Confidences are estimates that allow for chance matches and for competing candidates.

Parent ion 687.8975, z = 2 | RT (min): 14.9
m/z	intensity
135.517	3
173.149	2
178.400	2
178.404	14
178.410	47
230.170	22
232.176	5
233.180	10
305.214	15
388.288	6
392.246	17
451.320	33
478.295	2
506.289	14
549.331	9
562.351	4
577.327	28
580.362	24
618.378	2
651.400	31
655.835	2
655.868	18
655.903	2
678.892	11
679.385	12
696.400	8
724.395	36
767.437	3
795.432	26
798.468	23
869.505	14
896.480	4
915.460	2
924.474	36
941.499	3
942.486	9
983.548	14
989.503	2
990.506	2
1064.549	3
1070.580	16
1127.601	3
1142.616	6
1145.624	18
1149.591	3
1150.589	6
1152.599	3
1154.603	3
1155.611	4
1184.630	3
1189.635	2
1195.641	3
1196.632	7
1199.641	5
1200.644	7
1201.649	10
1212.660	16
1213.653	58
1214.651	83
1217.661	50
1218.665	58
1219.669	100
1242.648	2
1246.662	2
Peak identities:
305.214 → cleaved tag
392.246 → b1
451.320 → y1
478.295 → a2
506.289 → b2
549.331 → a3
562.351 → y2-H2O
577.327 → b3
580.362 → y2
651.400 → y3
678.892 → precursor-H2O 2+
679.385 → precursor-NH3 2+
696.400 → a4
724.395 → b4
767.437 → a5
795.432 → b5
798.468 → y4
869.505 → y5
896.480 → a6
924.474 → b6
983.548 → y6
Leading candidate: (+304.21)-SNAFAEK(+304.21)
Confidence: 0.99
Could also be: none
PTMs: a TMTpro tag on the N-terminus and a TMTpro tag on K7
Calculated mass: 1373.7800 Da
Protein match: Lysocardiolipin acyltransferase 1 (LCLAT1, Q6UWP7)
Observed mass: 1373.780 Da
Stretches of unproven order: none

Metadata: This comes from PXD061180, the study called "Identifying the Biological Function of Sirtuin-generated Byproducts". Source organism: Homo sapiens. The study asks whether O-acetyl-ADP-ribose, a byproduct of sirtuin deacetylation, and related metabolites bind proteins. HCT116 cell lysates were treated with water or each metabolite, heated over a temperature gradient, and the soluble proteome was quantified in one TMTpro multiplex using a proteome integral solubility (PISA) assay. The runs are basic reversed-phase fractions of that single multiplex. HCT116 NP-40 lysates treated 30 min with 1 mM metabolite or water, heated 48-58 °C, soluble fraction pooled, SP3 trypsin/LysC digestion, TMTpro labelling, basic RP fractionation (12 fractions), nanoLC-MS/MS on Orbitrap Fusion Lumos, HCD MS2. Sample details: strain: HCT116; material: cell lysate; extract: soluble fraction after 48-58 °C heat gradient; multiplexed treatments: water control, O-acetyl-ADP-ribose, ADP-ribose, nicotinamide, NAD, AMP (1 mM each). The digesting enzyme was trypsin. How were the spectra acquired? On Orbitrap Fusion Lumos, using HCD.